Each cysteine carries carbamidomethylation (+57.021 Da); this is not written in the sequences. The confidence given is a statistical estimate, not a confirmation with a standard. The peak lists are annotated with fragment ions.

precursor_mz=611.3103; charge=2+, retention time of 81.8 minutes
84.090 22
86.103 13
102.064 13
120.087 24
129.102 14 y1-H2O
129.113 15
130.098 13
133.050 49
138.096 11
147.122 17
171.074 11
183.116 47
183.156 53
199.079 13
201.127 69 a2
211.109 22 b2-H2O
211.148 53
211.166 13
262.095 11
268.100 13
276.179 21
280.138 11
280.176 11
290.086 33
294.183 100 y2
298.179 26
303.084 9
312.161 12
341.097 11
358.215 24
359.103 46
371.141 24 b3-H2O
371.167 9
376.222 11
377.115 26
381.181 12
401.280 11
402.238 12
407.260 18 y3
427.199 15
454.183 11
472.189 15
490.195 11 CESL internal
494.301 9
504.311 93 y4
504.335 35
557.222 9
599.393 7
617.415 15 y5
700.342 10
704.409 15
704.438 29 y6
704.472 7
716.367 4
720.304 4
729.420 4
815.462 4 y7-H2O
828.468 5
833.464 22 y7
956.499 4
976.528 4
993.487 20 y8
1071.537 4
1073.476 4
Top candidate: EVCESLPLFK
Match probability: 0.99
Mods: only the fixed ones
Chemical formula: C55H88N12O17S
Calculated monoisotopic mass: 1220.6111 Da
Error: -4.1 ppm
Matched intensity: 34%
Bond coverage: 7 of 9
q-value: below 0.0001
Measured neutral mass: 1220.606 Da
Stretches of unproven order: E1-V2, F9-K10

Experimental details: Conditions of this sample: organism: Helicobacter pylori. Proteins were digested with trypsin.